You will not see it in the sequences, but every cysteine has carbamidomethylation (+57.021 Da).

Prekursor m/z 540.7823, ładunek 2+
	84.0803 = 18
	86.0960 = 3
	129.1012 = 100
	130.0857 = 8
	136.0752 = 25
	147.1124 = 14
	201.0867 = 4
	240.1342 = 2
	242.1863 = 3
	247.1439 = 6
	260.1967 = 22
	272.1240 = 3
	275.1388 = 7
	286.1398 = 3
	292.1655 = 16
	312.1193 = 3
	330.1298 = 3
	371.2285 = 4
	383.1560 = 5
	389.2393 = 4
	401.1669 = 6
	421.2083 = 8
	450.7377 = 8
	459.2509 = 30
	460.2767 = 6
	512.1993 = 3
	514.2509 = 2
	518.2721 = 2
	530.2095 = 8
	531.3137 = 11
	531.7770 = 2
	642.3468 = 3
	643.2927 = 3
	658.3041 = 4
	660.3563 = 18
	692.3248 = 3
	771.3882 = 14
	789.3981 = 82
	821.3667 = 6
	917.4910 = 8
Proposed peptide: YKEEAAELK (very strong)
Explained intensity: 92%
Bonds covered: 8 of 8
Protein: transketolase (KIW84_066448, A0A9D4WI64)
Residues: 393-401
Order taken from the database: none
Fragment ions:
- K-NH3 immonium, 84.0803
- L/I immonium, 86.0960
- y(1)-H2O, 129.1012
- y(1)-NH3, 130.0857
- Y immonium, 136.0752
- y(1), 147.1124
- internal EA, 201.0867
- y(2)-H2O, 242.1863
- y(2), 260.1967
- internal EAA, 272.1240
- b(2)-NH3, 275.1388
- b(2), 292.1655
- internal EEA-H2O, 312.1193
- internal EEA, 330.1298
- y(3)-H2O, 371.2285
- y(3), 389.2393
- internal EEAA, 401.1669
- b(3), 421.2083
- y(8)-NH3 2+, 450.7377
- y(8) 2+, 459.2509
- y(4), 460.2767
- y(5), 531.3137
- precursor-H2O 2+, 531.7770
- y(6)-H2O, 642.3468
- y(6), 660.3563
- b(6), 692.3248
- y(7)-H2O, 771.3882
- y(7), 789.3981
- b(7), 821.3667
- y(8), 917.4910

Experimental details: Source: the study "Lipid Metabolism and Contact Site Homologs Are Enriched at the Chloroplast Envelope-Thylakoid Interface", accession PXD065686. Material from Lathyrus oleraceus was analysed. Conditions of this sample: material: chloroplast membrane fraction; extract: sucrose gradient membrane fraction, in-gel tryptic digest. Digestion protease: trypsin. The experiment used Orbitrap Eclipse as its mass spectrometer.